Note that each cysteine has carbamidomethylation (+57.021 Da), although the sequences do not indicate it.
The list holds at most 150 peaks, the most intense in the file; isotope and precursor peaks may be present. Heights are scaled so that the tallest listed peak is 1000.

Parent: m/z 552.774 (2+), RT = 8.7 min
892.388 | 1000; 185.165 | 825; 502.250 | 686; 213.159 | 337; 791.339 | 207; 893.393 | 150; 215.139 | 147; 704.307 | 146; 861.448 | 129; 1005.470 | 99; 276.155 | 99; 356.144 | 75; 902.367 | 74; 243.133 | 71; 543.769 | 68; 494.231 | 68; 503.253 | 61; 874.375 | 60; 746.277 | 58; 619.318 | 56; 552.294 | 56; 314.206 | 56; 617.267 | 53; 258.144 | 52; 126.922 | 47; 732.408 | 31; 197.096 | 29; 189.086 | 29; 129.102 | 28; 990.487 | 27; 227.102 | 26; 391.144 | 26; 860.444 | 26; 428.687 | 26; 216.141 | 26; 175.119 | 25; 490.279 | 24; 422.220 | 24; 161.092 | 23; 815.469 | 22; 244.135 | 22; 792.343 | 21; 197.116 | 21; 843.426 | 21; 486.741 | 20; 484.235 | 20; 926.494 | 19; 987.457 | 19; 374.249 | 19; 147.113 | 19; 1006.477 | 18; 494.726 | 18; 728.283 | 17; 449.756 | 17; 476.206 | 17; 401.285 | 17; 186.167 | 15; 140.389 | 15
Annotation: 147.113 = y1+, 276.155 = y2+, 502.250 = y4+, 704.307 = y6+, 791.339 = y7+, 892.388 = y8+, 1005.470 = y9+, 213.159 = b2+, 314.206 = b3+, 129.102 = y1-H2O+, 258.144 = y2-H2O+, 484.235 = y4-H2O+, 874.375 = y8-H2O+, 987.457 = y9-H2O+, 494.231 = y9-H2O++, 494.726 = y9-NH3++, 185.165 = a2+, 543.769 = p-H2O++, 161.092 = int. TS-CO, 189.086 = int. TS, 215.139 = int. LT, 227.102 = int. PE, 356.144 = int. PEE, 391.144 = int. TSSD, 186.167 = a2+ iso1, 216.141 = int. LT iso1, 503.253 = y4+ iso1, 792.343 = y7+ iso1, 893.393 = y8+ iso1, 1006.477 = y9+ iso1
Matches:
#1 VLTSSDPEEK, almost certain
Modified residues: none
Elemental formula: C46H77N11O20
Intensity explained: 82%
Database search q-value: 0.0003

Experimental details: The enzyme used for digestion was trypsin. Note that fragmentation was by HCD.